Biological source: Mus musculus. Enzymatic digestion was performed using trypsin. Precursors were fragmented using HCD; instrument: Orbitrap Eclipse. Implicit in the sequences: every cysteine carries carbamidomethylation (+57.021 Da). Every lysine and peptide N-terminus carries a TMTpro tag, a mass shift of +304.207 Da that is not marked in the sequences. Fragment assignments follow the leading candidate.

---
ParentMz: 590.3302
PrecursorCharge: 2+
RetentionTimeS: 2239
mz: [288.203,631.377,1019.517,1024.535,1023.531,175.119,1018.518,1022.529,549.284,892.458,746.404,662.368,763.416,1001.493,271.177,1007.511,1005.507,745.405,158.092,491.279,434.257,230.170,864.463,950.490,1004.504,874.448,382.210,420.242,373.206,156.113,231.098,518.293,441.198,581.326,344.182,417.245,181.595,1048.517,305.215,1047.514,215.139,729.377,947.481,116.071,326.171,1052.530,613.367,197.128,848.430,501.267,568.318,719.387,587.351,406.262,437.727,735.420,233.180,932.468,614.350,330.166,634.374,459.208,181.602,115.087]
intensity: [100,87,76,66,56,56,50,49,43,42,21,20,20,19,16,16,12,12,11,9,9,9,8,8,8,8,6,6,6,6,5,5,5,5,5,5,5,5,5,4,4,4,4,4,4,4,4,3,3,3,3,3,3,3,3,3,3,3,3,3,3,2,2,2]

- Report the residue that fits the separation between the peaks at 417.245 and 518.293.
  Measured gap 101.048 versus residue mass 101.048: a match to threonine (T).

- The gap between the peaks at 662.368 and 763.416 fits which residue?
  The interval measures 101.048 and matches threonine (T), residue mass 101.048.

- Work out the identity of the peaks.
  175.119 is y1+ | 288.203 is y2+ | 417.245 is y3+ | 518.293 is y4+ | 631.377 is y5+ | 746.404 is y6+ | 434.257 is b1+ | 549.284 is b2+ | 662.368 is b3+ | 763.416 is b4+ | 892.458 is b5+ | 158.092 is y1-NH3+ | 271.177 is y2-NH3+ | 501.267 is y4-NH3+ | 613.367 is y5-H2O+ | 614.350 is y5-NH3+ | 729.377 is y6-NH3+ | 745.405 is b4-H2O+ | 874.448 is b5-H2O+ | 406.262 is a1+ | 634.374 is a3+ | 735.420 is a4+ | 864.463 is a5+ | 581.326 is p-H2O++ | 197.128 is int(LT-H2O) | 215.139 is int(LT) | 231.098 is int(TE) | 326.171 is int(LTE-H2O) | 330.166 is int(DLT) | 344.182 is int(LTE) | 459.208 is int(DLTE) | 305.215 is tag ion

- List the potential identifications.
  EDLTEIR - 99%